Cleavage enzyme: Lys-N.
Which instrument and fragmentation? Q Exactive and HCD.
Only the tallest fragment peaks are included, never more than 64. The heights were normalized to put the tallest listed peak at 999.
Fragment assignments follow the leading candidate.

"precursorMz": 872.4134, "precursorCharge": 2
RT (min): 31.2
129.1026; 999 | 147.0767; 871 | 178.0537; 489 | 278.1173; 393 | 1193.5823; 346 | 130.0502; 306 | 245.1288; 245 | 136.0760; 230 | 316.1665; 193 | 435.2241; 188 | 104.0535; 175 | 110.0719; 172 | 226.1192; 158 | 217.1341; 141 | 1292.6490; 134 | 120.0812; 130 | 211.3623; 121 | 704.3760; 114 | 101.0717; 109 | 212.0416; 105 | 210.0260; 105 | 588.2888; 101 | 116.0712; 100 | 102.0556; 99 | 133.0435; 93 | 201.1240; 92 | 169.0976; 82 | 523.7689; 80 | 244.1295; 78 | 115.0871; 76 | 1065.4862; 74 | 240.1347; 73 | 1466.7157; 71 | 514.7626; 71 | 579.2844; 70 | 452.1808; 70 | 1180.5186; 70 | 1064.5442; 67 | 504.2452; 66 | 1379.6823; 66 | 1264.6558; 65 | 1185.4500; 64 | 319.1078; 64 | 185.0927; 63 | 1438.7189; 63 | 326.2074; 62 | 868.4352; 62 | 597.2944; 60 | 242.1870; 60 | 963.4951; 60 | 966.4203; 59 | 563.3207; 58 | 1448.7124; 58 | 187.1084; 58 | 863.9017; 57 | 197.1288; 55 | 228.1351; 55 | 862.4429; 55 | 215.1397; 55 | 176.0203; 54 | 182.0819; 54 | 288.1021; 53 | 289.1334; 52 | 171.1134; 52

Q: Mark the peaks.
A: y1 147.08, y2 278.12, y4 452.18, b6 704.38, b8 862.44, b9 963.50, b10 1064.54, b11 1193.58, b11(2+) 597.29, b12 1292.65, b13 1379.68, b14 1466.72, y1-17 130.05, b10-18(2+) 523.77, b11-18(2+) 588.29, b14-18 1448.71, a12 1264.66, a14 1438.72, p-17(2+) 863.90, immonium Q 101.07, immonium E 102.06, immonium M 104.05, immonium Y 136.08

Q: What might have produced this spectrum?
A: YAERIAGTTTEVSSMQ
Estimated confidence: 0.99
Alternative assignments: none

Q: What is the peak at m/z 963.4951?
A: The peak at m/z 963.4951 is b9: the first 9 residues (YAERIAGTT), charge 1+.